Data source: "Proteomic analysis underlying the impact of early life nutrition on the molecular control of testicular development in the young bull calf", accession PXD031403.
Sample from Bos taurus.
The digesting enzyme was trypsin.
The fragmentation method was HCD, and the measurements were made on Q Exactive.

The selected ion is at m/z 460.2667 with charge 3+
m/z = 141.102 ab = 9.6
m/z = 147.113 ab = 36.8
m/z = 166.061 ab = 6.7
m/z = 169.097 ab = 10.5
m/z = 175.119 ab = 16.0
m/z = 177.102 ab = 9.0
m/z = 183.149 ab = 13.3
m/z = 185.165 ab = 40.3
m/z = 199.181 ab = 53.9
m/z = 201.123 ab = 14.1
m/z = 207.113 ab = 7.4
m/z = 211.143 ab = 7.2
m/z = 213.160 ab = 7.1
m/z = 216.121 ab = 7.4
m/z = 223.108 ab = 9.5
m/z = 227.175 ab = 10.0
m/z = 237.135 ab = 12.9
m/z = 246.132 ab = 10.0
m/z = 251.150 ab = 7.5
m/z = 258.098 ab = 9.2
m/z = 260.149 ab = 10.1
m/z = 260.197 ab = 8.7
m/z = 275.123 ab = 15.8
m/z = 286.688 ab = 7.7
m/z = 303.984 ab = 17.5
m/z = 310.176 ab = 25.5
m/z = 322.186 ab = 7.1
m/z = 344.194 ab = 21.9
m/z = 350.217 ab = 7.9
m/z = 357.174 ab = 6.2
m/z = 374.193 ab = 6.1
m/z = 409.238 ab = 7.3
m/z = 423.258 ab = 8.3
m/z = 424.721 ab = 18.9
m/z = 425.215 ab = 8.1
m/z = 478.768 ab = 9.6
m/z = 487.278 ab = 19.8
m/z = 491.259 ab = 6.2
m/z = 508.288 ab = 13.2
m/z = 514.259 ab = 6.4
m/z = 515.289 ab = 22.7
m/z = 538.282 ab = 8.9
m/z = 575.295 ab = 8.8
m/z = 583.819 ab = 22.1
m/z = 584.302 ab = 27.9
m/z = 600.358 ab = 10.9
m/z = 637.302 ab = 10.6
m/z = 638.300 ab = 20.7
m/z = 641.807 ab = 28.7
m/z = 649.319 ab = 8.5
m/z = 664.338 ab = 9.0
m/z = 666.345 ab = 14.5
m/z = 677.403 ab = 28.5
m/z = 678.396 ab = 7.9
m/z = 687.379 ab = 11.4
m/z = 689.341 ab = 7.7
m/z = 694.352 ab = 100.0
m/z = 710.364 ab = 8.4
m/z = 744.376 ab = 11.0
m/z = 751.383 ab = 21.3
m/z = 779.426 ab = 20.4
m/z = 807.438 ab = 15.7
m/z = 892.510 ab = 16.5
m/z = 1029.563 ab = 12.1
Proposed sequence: LVHHILQDIYK
Confidence: 0.99
Theoretical neutral mass: 1377.7769 Da; Explained intensity: 32%; Protein match: THUMP domain-containing protein 1 (THUMPD1, Q24K03); Position in protein: 140-150; Order taken from the database: L1-V2
Assigned peaks: 147.113 is y1 +K, 310.176 is y2 +Y, 423.258 is y3 +I, 538.282 is y4 +D, 666.345 is y5 +Q, 779.426 is y6 +L, 892.510 is y7 +I, 1029.563 is y8 +H, 515.289 is y8^2, 583.819 is y9^2 +H, 213.160 is b2 +LV, 350.217 is b3 +H, 487.278 is b4 +H, 600.358 is b5 +I, 478.768 is b8^2 +LQD, 649.319 is y5-NH3, 575.295 is y9-NH3^2, 185.165 is a2, 357.174 is int(LQD), 374.193 is int(VHH)